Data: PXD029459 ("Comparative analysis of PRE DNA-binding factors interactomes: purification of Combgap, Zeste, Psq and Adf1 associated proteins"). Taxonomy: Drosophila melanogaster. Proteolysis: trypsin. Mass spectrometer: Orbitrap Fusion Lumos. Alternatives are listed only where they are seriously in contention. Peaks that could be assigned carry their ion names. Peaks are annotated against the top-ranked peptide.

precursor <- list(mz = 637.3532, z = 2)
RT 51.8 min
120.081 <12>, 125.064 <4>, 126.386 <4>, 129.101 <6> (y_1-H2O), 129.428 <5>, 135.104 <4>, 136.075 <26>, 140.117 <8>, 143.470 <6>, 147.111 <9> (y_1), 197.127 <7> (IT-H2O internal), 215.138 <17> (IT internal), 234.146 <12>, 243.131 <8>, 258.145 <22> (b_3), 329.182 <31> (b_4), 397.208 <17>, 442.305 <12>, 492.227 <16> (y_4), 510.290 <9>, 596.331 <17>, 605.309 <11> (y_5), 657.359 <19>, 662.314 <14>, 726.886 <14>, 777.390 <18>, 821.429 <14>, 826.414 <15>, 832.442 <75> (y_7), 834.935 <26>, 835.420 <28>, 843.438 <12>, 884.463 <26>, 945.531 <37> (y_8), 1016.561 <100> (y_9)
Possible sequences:
1) SGIAINLITDEK (high, 99%)
Chemical formula: C55H96N14O20
Monoisotopic mass: 1272.6925 Da
Cleavages seen: 6 of 11
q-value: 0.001
Protein: DEAD-box helicase Dbp80 (Dbp80, O61305)
Organism: Drosophila melanogaster
Order taken from the database: S1-I3, N6-L7, T9-E11